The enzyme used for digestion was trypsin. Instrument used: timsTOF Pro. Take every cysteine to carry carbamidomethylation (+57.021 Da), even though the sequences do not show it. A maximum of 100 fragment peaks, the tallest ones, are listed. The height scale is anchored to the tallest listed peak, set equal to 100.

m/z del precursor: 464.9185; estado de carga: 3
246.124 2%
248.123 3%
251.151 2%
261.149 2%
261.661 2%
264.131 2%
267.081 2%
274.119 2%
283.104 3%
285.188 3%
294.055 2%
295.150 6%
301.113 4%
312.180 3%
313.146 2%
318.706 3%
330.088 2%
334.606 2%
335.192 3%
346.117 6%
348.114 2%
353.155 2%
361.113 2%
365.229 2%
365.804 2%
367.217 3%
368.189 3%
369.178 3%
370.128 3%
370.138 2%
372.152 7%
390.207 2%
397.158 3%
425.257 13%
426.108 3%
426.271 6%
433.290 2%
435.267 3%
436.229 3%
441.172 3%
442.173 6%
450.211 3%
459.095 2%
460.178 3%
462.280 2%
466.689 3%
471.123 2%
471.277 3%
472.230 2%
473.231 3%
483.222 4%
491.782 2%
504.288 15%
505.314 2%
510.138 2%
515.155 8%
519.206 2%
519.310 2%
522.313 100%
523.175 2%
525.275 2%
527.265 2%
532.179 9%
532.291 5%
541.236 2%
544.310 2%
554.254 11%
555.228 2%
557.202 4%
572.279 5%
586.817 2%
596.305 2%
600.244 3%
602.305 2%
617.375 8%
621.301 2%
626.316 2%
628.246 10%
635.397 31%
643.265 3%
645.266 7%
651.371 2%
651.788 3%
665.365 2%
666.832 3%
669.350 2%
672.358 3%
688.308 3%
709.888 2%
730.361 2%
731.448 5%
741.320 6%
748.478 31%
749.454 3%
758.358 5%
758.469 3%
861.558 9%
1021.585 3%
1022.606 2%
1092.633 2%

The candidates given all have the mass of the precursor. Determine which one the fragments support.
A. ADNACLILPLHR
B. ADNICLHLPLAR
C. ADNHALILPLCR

A, peptide ADNACLILPLHR.

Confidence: 99%
Ion assignments: 312.180 (y2), 425.257 (y3), 522.313 (y4), 261.661 (y4^2), 635.397 (y5), 748.478 (y6), 861.558 (y7), 1021.585 (y8), 1092.633 (y9), 301.113 (b3), 372.152 (b4), 532.179 (b5), 645.266 (b6), 758.358 (b7), 295.150 (y2-NH3), 731.448 (y6-NH3), 283.104 (b3-H2O), 515.155 (b5-NH3), 628.246 (b6-NH3), 741.320 (b7-NH3), 246.124 (internal-CL-CO), 251.151 (internal-LH), 274.119 (internal-CL), 346.117 (internal-NAC)